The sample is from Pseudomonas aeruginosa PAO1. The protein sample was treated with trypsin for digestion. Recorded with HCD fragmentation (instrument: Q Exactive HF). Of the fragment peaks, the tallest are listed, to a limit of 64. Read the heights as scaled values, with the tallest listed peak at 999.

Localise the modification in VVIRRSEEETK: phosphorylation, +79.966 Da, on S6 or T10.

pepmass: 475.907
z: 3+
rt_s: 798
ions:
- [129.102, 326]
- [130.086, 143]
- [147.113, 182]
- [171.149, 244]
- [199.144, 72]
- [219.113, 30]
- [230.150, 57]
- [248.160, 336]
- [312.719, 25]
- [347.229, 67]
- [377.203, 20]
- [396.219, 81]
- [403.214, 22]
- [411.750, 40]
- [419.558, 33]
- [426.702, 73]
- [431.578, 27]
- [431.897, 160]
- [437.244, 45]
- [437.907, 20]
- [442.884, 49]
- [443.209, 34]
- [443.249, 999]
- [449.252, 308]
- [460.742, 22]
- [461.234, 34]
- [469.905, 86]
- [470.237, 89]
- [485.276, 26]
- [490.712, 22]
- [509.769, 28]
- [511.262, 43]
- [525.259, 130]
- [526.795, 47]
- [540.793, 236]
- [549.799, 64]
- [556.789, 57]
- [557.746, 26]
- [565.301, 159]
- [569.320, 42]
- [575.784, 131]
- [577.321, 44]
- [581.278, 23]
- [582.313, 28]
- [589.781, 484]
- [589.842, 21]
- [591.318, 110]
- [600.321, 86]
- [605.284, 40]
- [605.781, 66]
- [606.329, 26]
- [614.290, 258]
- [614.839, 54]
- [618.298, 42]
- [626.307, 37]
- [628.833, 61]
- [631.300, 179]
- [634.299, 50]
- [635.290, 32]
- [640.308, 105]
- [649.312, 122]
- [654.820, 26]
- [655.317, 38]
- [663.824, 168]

Putting the modification on S6 matches y(2) at 248.160, b(8)^2 at 525.259 and b(9)^2 at 589.781; putting it on T10 does not. S6 is the modified position, so the peptide reads VVIRRS(+79.97)EEETK.

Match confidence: near certain
Peak identities:
y(1)-H2O	129.102
y(1)-NH3	130.086
y(1)	147.113
a(2)	171.149
b(2)	199.144
y(2)-H2O	230.150
y(2)	248.160
b(5)^2	312.719
b(6)-H3PO4^2	347.229
y(3)	377.203
b(6)^2	396.219
b(7)-H3PO4^2	411.750
y(10)^3	442.884
parent-H3PO4^3	443.249
b(7)^2	460.742
parent-H2O^3	469.905
parent-NH3^3	470.237
b(8)^2	525.259
b(9)-H3PO4^2	540.793
y(8)^2	557.746
y(9)-H3PO4^2	565.301
b(9)^2	589.781
b(10)-H3PO4^2	591.318
y(9)-H2O^2	605.284
y(9)-NH3^2	605.781
y(9)^2	614.290
y(10)-H3PO4^2	614.839
b(10)-H2O^2	631.300
y(5)	635.290
b(10)^2	640.308
y(10)-H2O^2	654.820
y(10)-NH3^2	655.317
y(10)^2	663.824